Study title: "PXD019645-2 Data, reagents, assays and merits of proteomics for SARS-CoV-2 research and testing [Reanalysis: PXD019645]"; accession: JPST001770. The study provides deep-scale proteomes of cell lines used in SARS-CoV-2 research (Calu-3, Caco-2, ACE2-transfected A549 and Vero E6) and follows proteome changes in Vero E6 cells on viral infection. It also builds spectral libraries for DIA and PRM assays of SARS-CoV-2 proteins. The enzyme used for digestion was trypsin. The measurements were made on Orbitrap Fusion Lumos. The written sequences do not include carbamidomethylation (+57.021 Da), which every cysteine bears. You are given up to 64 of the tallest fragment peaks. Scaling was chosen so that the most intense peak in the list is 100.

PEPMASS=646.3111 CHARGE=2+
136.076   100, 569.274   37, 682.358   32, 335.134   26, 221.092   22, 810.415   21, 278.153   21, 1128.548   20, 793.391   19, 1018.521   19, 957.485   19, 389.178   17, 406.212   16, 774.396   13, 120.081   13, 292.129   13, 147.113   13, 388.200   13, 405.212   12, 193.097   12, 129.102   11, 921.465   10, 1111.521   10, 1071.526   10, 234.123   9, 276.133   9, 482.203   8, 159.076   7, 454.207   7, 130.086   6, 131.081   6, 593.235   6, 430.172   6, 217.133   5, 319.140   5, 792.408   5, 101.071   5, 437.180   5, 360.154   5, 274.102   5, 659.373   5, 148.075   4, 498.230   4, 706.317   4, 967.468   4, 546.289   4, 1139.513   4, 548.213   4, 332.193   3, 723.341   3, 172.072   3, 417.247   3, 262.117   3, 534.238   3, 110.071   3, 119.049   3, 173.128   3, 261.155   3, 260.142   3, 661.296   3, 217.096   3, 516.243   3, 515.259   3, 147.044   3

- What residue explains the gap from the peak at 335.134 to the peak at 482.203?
  Measured gap 147.069 versus residue mass 147.068: a match to phenylalanine (F).

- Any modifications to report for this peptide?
  No reportable modification.

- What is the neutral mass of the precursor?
  1290.608 Da, from (m/z − 1.00728) × 2.

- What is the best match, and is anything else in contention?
  YGNFQLYQMK
Match confidence: 99%

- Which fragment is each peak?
  147.113 (y1 +K), 278.153 (y2 +M), 406.212 (y3 +Q), 569.274 (y4 +Y), 682.358 (y5 +L), 810.415 (y6 +Q), 957.485 (y7 +F), 1071.526 (y8 +N), 1128.548 (y9 +G), 221.092 (b2 +YG), 335.134 (b3 +N), 482.203 (b4 +F), 723.341 (b6 +QL), 129.102 (y1-H2O), 130.086 (y1-NH3), 260.142 (y2-H2O), 388.200 (y3-H2O), 793.391 (y6-NH3), 1111.521 (y9-NH3), 593.235 (b5-NH3), 706.317 (b6-NH3), 193.097 (a2), 454.207 (a4), 172.072 (GN internal), 234.123 (NF-CO internal), 262.117 (NF internal), 276.133 (FQ internal), 292.129 (YQ internal), 319.140 (GNF internal), 405.212 (QLY internal), 101.071 (imm. Q), 120.081 (imm. F), 136.076 (imm. Y)

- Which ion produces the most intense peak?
  m/z 136.076 is identified as imm. Y, representing the immonium ion of tyrosine.

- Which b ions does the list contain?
  b2, b3, b4 and b6.

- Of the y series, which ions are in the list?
  y1, y2, y3, y4, y5, y6, y7, y8 and y9.